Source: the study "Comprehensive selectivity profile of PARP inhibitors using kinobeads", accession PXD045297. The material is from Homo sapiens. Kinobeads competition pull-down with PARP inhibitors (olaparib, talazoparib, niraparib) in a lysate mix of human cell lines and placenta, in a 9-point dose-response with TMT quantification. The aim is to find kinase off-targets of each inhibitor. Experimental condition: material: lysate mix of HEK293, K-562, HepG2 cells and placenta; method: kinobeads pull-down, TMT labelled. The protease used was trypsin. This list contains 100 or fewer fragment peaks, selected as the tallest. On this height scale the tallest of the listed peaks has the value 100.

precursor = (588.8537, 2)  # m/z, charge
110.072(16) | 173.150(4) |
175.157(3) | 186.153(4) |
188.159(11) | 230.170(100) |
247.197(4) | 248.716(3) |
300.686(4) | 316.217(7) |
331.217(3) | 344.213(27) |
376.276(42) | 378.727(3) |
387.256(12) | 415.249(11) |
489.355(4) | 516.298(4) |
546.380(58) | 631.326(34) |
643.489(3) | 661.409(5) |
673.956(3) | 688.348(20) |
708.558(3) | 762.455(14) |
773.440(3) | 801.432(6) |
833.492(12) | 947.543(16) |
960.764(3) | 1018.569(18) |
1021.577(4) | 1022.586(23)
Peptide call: [TMT6plex]-NATDGIK[TMT6plex] 0.99
Modified residues: a TMT 6/10/11-plex tag on the N-terminus and a TMT 6/10/11-plex tag on K7 | Precursor mass error: +1.1 ppm | From protein: Calcium/calmodulin-dependent protein kinase type II subunit gamma (CAMK2G, Q13555) | Residues: 373-379 | Species: Homo sapiens | Measured neutral mass: 1175.693 Da | Specificity: one end was not made by the enzyme | Residues the ladder does not order: none
What each peak is:
  230.17 whole tag
  316.22 a1
  344.21 b1
  376.28 y1
  387.26 a2
  415.25 b2
  489.36 y2
  516.30 b3
  546.38 y3
  631.33 b4
  661.41 y4
  688.35 b5
  762.46 y5
  773.44 a6
  801.43 b6
  833.49 y6